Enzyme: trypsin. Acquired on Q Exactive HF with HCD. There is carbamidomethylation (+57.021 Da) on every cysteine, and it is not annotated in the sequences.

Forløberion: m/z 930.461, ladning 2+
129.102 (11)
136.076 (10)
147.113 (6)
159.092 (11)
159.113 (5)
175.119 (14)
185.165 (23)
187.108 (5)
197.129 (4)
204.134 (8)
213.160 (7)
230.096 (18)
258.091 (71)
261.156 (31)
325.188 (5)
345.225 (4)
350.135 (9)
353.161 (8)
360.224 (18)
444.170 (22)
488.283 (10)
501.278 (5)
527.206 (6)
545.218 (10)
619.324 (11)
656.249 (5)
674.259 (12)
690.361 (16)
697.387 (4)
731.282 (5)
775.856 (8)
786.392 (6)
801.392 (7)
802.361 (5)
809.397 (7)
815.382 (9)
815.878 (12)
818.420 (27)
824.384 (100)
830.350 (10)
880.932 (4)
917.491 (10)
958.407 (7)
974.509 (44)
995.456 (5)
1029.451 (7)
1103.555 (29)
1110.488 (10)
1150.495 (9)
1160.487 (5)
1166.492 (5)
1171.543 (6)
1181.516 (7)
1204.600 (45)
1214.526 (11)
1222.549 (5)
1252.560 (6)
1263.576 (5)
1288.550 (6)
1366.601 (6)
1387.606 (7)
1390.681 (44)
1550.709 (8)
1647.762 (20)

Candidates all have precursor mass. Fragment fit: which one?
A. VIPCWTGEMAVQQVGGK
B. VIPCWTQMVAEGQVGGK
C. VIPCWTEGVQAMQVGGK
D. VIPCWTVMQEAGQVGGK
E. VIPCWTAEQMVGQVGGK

VIPCWTEGVQAMQVGGK, choice C.

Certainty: 0.99
Ion assignments: 129.102: y1-H2O+, 147.113: y1+, 159.092: immonium W, 185.165: a2+, 187.108: y2-NH3+, 204.134: y2+, 213.160: b2+, 230.096: int PC-CO, 258.091: int PC, 261.156: y3+, 360.224: y4+, 444.170: int PCW, 488.283: y5+, 545.218: int PCWT, 619.324: y6+, 674.259: int PCWTE, 690.361: y7+, 731.282: int PCWTEG, 775.856: y14++, 801.392: y8-NH3+, 815.382: y15-H2O++, 815.878: y15-NH3++, 818.420: y8+, 824.384: y15++, 880.932: y16++, 917.491: y9+, 974.509: y10+, 1103.555: y11+, 1204.600: y12+, 1390.681: y13+, 1550.709: y14+, 1647.762: y15+